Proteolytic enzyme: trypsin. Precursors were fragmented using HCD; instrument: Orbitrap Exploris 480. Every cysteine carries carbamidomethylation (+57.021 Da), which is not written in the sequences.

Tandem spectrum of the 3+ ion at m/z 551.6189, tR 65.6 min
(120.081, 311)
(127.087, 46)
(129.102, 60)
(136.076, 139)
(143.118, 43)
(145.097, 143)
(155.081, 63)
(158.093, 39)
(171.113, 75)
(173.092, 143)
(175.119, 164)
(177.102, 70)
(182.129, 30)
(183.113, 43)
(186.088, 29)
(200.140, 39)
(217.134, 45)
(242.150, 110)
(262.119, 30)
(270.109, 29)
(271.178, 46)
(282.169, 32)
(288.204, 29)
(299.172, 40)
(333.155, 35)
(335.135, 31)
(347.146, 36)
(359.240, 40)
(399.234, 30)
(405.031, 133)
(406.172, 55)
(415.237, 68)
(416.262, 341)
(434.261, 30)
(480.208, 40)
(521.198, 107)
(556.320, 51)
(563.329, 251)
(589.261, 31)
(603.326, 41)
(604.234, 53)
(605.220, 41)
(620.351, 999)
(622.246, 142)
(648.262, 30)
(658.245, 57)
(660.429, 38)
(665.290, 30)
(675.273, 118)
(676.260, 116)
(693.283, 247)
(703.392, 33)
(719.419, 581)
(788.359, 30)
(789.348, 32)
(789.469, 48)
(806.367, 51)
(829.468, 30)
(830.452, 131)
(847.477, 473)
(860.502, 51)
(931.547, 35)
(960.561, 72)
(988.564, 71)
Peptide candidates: {"ATDGYNAIQVGFGALR": "firm, 99%"}
Molecular formula: C73H113N21O23
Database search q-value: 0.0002
Observed mass: 1651.835 Da
Assigned peaks:
(120.081, 311) "F immonium"
(127.087, 46) "unknown"
(129.102, 60) "unknown"
(136.076, 139) "Y immonium"
(143.118, 43) "unknown"
(145.097, 143) "a2+"
(155.081, 63) "b2-H2O+"
(158.093, 39) "y1-NH3+"
(171.113, 75) "unknown"
(173.092, 143) "b2+"
(175.119, 164) "y1+"
(177.102, 70) "unknown"
(182.129, 30) "unknown"
(183.113, 43) "unknown"
(186.088, 29) "internal NA"
(200.140, 39) "unknown"
(217.134, 45) "unknown"
(242.150, 110) "internal IQ"
(262.119, 30) "internal GFG"
(270.109, 29) "b3-H2O+"
(271.178, 46) "y2-NH3+"
(282.169, 32) "y5++"
(288.204, 29) "y2+"
(299.172, 40) "internal NAI"
(333.155, 35) "internal GFGA"
(335.135, 31) "internal GYN"
(347.146, 36) "unknown"
(359.240, 40) "y3+"
(399.234, 30) "y4-NH3+"
(405.031, 133) "unknown"
(406.172, 55) "internal GYNA"
(415.237, 68) "unknown"
(416.262, 341) "y4+"
(434.261, 30) "unknown"
(480.208, 40) "unknown"
(521.198, 107) "unknown"
(556.320, 51) "unknown"
(563.329, 251) "y5+"
(589.261, 31) "unknown"
(603.326, 41) "y6-NH3+"
(604.234, 53) "b6-H2O+"
(605.220, 41) "b6-NH3+"
(620.351, 999) "y6+"
(622.246, 142) "b6+"
(648.262, 30) "unknown"
(658.245, 57) "unknown"
(660.429, 38) "unknown"
(665.290, 30) "a7+"
(675.273, 118) "b7-H2O+"
(676.260, 116) "b7-NH3+"
(693.283, 247) "b7+"
(703.392, 33) "unknown"
(719.419, 581) "y7+"
(788.359, 30) "b8-H2O+"
(789.348, 32) "b8-NH3+"
(789.469, 48) "unknown"
(806.367, 51) "b8+"
(829.468, 30) "unknown"
(830.452, 131) "y8-NH3+"
(847.477, 473) "y8+"
(860.502, 51) "unknown"
(931.547, 35) "unknown"
(960.561, 72) "y9+"
(988.564, 71) "unknown"